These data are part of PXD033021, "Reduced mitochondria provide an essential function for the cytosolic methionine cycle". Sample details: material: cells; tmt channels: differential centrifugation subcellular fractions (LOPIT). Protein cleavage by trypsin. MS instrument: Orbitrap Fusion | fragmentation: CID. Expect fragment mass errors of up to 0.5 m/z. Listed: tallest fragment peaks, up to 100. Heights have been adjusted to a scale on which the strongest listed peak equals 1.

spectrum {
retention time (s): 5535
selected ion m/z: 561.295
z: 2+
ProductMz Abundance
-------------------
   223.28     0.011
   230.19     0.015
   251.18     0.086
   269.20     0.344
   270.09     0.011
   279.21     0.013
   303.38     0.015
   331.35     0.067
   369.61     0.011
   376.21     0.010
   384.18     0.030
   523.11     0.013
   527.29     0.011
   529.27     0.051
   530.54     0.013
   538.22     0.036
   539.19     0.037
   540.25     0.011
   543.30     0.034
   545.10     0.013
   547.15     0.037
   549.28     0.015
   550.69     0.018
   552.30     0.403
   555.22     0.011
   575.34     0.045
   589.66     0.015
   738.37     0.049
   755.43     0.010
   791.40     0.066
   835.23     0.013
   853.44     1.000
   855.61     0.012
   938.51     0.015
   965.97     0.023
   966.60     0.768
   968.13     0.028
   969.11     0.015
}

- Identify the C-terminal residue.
  It is histidine (H).

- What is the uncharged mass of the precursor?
  1120.575 Da, from (m/z − 1.00728) × 2.

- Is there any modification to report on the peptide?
  Yes, it bears a TMT 6/10/11-plex tag on the N-terminus.

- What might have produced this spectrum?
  {"[TMT6plex]-TPFYDLH": 0.99}

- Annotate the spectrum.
  y2 at 269.20, y3 at 384.18, y6 at 791.40, b1 at 331.35, b3 at 575.34, b4 at 738.37, b5 at 853.44, b6 at 966.60, y2-H2O at 251.18, y4-H2O at 529.27, precursor-H2O++ at 552.30

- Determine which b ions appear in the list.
  b1, b3, b4, b5 and b6.

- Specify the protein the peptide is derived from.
  Aminomethyltransferase (PAPYR_11848, A0ABQ8U2Y0), residues 75 to 81; the same sequence is also encoded elsewhere (other genes: 1).

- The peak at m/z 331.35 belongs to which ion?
  That peak, m/z 331.35, is b1: the first residue (T), charge 1+.